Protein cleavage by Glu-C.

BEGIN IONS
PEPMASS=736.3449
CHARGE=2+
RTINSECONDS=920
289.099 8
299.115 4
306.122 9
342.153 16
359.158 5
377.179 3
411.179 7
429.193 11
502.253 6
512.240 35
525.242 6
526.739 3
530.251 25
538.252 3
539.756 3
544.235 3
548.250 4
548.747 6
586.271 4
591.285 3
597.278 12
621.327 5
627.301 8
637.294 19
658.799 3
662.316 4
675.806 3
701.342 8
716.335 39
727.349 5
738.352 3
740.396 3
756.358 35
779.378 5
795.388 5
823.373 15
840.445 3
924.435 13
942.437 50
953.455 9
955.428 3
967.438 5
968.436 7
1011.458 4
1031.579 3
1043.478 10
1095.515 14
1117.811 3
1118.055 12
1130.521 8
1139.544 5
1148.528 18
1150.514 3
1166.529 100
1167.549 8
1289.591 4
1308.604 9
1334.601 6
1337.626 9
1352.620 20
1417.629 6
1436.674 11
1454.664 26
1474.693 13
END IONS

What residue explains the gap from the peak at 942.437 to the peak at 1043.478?
The difference is 101.041, which corresponds to threonine (T), residue mass 101.048.

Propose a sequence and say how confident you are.
NVQSTPEPNQAWT
Match confidence: 99%

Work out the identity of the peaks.
377.179  y3
512.240  b5-H2O
530.251  b5
597.278  internal PNQAW
627.301  b6
637.294  internal PEPNQA
716.335  y6
727.349  p-H2O 2+
738.352  b7-H2O
756.358  b7
924.435  y8-H2O
942.437  y8
967.438  b9
1043.478  y9
1095.515  b10
1130.521  y10
1148.528  b11-H2O
1166.529  b11
1334.601  b12-H2O
1352.620  b12

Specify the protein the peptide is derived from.
Prion-like (glutamine/asparagine-rich) domain bearing protein pqn-59 (pqn-59, O61708), residues 314 to 326 (other genes whose proteins hold it: 1).